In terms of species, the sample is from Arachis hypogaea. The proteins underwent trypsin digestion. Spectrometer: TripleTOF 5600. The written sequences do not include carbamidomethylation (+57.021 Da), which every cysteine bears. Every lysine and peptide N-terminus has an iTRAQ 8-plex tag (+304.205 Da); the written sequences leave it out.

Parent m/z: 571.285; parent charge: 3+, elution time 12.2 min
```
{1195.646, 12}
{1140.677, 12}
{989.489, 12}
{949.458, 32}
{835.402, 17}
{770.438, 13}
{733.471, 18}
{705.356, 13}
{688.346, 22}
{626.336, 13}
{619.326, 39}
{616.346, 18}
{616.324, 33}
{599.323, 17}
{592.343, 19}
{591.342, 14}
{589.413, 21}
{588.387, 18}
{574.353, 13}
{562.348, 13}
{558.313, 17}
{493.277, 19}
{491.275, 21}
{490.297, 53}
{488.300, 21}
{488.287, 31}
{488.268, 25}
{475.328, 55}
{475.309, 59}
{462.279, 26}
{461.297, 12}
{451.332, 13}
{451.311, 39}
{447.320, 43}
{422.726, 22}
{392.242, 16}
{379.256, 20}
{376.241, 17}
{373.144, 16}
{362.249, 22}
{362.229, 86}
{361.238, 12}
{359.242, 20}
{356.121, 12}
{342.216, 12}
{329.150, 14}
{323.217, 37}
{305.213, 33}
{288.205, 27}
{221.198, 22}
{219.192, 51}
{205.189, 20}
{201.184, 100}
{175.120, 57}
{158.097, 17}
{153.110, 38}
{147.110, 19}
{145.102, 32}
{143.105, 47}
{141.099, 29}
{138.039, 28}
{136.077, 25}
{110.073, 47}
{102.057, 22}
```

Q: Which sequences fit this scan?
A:
1. GQESENFQEAIR 99%

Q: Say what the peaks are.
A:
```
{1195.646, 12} unknown
{1140.677, 12} unknown
{989.489, 12} y8-NH3
{949.458, 32} b6
{835.402, 17} b5
{770.438, 13} unknown
{733.471, 18} unknown
{705.356, 13} unknown
{688.346, 22} unknown
{626.336, 13} unknown
{619.326, 39} b3
{616.346, 18} y5
{616.324, 33} unknown
{599.323, 17} y5-NH3
{592.343, 19} unknown
{591.342, 14} a3
{589.413, 21} unknown
{588.387, 18} unknown
{574.353, 13} unknown
{562.348, 13} unknown
{558.313, 17} unknown
{493.277, 19} unknown
{491.275, 21} unknown
{490.297, 53} b2
{488.300, 21} unknown
{488.287, 31} y4
{488.268, 25} unknown
{475.328, 55} unknown
{475.309, 59} unknown
{462.279, 26} unknown
{461.297, 12} unknown
{451.332, 13} unknown
{451.311, 39} unknown
{447.320, 43} unknown
{422.726, 22} unknown
{392.242, 16} unknown
{379.256, 20} unknown
{376.241, 17} unknown
{373.144, 16} unknown
{362.249, 22} unknown
{362.229, 86} b1
{361.238, 12} unknown
{359.242, 20} y3
{356.121, 12} unknown
{342.216, 12} y3-NH3
{329.150, 14} int QEA
{323.217, 37} unknown
{305.213, 33} cleaved tag
{288.205, 27} y2
{221.198, 22} unknown
{219.192, 51} unknown
{205.189, 20} unknown
{201.184, 100} unknown
{175.120, 57} y1
{158.097, 17} unknown
{153.110, 38} unknown
{147.110, 19} unknown
{145.102, 32} unknown
{143.105, 47} unknown
{141.099, 29} unknown
{138.039, 28} unknown
{136.077, 25} unknown
{110.073, 47} unknown
{102.057, 22} E immonium
```

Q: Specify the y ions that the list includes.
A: y1, y2, y3, y4 and y5.

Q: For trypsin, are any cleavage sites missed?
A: None.

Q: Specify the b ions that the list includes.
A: b1, b2, b3, b5 and b6.